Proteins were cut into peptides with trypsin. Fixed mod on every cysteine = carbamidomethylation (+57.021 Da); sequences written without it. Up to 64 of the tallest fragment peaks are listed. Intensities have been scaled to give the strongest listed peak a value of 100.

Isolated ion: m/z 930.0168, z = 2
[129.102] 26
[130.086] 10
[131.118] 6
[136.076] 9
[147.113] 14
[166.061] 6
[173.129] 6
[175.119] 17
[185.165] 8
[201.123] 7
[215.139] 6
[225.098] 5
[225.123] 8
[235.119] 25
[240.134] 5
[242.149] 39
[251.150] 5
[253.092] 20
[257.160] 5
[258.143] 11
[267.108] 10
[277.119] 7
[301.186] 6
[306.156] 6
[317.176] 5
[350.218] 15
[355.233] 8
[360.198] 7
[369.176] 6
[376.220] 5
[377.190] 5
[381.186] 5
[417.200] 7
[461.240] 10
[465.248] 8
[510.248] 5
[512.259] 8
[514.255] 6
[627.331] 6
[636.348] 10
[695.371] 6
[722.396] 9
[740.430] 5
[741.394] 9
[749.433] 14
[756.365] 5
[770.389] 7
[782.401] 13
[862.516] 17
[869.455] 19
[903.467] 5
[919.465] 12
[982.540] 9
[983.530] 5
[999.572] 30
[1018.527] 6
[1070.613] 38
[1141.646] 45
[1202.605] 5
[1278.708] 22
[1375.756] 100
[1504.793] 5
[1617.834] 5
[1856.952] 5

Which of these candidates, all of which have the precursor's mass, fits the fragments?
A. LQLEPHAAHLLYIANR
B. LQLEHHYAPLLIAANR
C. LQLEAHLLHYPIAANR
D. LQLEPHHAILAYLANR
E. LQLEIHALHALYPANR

A - LQLEPHAAHLLYIANR. Looking at matched b and y ions, we get 13 for A, 6 for B, 6 for C, 9 for D and 6 for E.

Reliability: 0.99
Peak assignments:
- y12, 1375.756
- y10, 1141.646
- b2, 242.149
- y9, 1070.613
- y8, 999.572
- internal-PH, 235.119
- y11, 1278.708
- y7, 862.516
- y1, 175.119
- y6, 749.433
- y5, 636.348
- y8-NH3, 982.540
- imm(Y), 136.076
- b2-NH3, 225.123
- b3, 355.233
- internal-HAAH, 417.200
- y3, 360.198
- internal-PHAAH, 514.255
- internal-PHA, 306.156
- internal-PHAAHL, 627.331
- internal-HL, 251.150
- internal-PHAA, 377.190
- y13, 1504.793